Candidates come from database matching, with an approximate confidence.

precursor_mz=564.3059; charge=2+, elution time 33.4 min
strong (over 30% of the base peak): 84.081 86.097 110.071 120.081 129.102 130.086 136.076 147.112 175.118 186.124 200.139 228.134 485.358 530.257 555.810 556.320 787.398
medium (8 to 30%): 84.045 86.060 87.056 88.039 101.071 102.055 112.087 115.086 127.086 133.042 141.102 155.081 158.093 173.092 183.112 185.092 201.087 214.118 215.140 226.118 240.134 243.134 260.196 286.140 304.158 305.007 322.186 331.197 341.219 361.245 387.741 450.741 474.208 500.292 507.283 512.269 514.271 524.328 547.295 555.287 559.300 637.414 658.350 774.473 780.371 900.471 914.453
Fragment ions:
m/z 175.118: y1+
m/z 304.158: y2+
m/z 530.257: y4+
m/z 658.350: y5+
m/z 787.398: y6+
m/z 900.471: y7+
m/z 450.741: y7++
m/z 507.283: y8++
m/z 228.134: b2+
m/z 341.219: b3+
m/z 158.093: y1-NH3+
m/z 87.056: a1+
m/z 200.139: a2+
m/z 84.045: Imm-E-H2O
m/z 84.081: Imm-K-NH3
m/z 86.097: Imm-L/I
m/z 102.055: Imm-E
m/z 112.087: Imm-R-NH3
Leading candidate: NLLEKPEER
Probability: 99%
PTMs: none; Theoretical neutral mass: 1126.5982 Da; Error: -0.9 ppm; Intensity explained: 39%; Cleavages seen: 7 of 8; Measured neutral mass: 1126.597 Da

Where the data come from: Protease: trypsin. Which instrument and fragmentation? Q Exactive HF-X and HCD.